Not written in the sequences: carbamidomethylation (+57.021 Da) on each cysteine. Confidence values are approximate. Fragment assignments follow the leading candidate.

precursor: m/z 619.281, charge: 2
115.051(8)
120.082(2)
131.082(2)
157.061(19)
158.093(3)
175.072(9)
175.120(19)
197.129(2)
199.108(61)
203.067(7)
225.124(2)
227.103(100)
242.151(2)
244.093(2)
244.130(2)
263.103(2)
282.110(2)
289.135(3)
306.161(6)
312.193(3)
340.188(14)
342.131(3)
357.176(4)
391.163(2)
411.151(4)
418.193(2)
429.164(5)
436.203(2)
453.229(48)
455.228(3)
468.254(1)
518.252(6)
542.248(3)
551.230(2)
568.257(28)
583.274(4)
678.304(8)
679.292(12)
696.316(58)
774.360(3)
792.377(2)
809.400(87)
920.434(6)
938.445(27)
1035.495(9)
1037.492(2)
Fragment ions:
y_1 +R	175.120
y_2 +M	306.161
y_3 +F	453.229
y_4 +D	568.257
y_5 +Q	696.316
y_6 +I	809.400
y_7 +E	938.445
y_8 +P	1035.495
y_8 2+	518.252
b_2 +SN(+0.98)	203.067
b_4 +PE	429.164
b_5 +I	542.248
y_1-NH3	158.093
y_2-NH3	289.135
y_3-NH3	436.203
y_4-NH3	551.230
y_5-H2O	678.304
y_5-NH3	679.292
y_6-NH3	792.377
y_7-H2O	920.434
b_3-H2O	282.110
b_4-H2O	411.151
a_2	175.072
int PE-CO	199.108
int PE	227.103
int IQ	242.151
int QD	244.093
int DF	263.103
int PEI	340.188
int N(+0.98)PE	342.131
int IQD	357.176
int QDF	391.163
int PEIQD	583.274
imm(F)	120.082
Shortlist: {"SN(+0.98)PEIQDFMR": "99%"}
Modified residues: deamidation on N2 | Theoretical neutral mass: 1236.5445 Da | Share of listed intensity explained: 92% | Taxon: Homo sapiens | Residues the ladder does not order: S1-N2

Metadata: Species: Homo sapiens. Peptides were produced with trypsin as the protease. Fragmentation type: HCD.